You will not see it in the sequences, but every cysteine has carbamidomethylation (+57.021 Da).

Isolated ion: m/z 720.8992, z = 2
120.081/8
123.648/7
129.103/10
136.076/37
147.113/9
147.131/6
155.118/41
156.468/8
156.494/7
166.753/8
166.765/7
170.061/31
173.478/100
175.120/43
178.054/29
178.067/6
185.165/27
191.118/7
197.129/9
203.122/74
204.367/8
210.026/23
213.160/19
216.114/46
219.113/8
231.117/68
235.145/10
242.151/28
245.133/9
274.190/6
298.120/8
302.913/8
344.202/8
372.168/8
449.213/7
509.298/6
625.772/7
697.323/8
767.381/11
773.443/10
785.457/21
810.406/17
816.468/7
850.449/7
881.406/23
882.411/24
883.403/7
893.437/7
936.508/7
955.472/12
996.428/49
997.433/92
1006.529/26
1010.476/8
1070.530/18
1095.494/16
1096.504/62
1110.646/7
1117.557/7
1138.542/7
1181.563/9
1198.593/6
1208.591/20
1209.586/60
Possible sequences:
1) IQNVVQELRGER - tentative, 60%
2) something unlisted - tentative, 40%
Peaks accounted for: 175.12 = y(1); 242.15 = b(2)
Likely co-fragmented peptide: VMLVDDEESFVR, 2+, precursor 719.85. Ions: 231.12 = b(2); 274.19 = y(2); 344.20 = b(3); 881.41 = y(7); 996.43 = y(8); 1095.49 = y(9)

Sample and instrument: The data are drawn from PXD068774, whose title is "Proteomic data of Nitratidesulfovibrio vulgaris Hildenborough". Sampled organism(s): Nitratidesulfovibrio vulgaris str. Hildenborough. Cell pellets freeze-thaw lysed, deoxycholate, DTT/IAA, in-solution trypsin digestion, BSA spike, C18 ziptip desalting; nanoLC C18 120-min gradient, Orbitrap Fusion positive mode, CID MS2 in ion trap, label-free. Experimental condition: strain: Hildenborough DSM 644; material: whole cell pellet; treatment: no sulfamethoxazole; dose: 0 µM; medium: hydrogen, acetate, sulfate; time: day 31, late stationary phase; extract: tryptic digest of crude extract. The peptides come from proteins digested with trypsin. Instrument and fragmentation method: Orbitrap Fusion, HCD.